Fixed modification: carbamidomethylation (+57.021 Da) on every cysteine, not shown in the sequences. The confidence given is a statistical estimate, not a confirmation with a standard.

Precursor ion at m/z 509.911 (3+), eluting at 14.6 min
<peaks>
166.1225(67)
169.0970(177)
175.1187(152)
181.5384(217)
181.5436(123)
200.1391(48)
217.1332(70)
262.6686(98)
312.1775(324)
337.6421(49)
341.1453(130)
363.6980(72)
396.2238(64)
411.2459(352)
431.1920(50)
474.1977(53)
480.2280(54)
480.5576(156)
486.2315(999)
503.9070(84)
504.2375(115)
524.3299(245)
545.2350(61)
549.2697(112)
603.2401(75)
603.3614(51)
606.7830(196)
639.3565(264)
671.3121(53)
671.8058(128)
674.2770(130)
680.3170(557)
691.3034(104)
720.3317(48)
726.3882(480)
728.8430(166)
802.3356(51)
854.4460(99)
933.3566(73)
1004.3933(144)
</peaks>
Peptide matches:
- APFDNEQSDLVHR | 99%
Explained intensity: 81%
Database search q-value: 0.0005
Protein match: 26S proteasome non-ATPase regulatory subunit 12 (PSMD12, O00232)
Protein positions: 277-289
Organism: Homo sapiens
Observed mass: 1526.711 Da
Termini: one end was not made by the enzyme
Order not shown by the fragments: none
Fragment annotation: 169.0970 b2 | 175.1187 y1 | 262.6686 y4²⁺ | 312.1775 y2 | 363.6980 y6²⁺ | 411.2459 y3 | 431.1920 b4 | 474.1977 internal PFDN | 486.2315 y12³⁺ | 503.9070 p-H2O³⁺ | 504.2375 p-NH3³⁺ | 524.3299 y4 | 545.2350 b5 | 549.2697 y9²⁺ | 603.2401 internal PFDNE | 606.7830 y10²⁺ | 639.3565 y5 | 671.3121 y11-H2O²⁺ | 671.8058 y11-NH3²⁺ | 674.2770 b6 | 680.3170 y11²⁺ | 720.3317 y12-NH3²⁺ | 726.3882 y6 | 728.8430 y12²⁺ | 802.3356 b7 | 854.4460 y7 | 1004.3933 b9

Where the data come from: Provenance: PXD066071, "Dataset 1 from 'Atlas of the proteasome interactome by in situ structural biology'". The sample derives from Homo sapiens. Recorded for this sample: treatment: in situ SDA crosslinking with UV; fraction: SEC fraction 6. The digest was prepared with trypsin. The peptides were measured on Orbitrap Eclipse.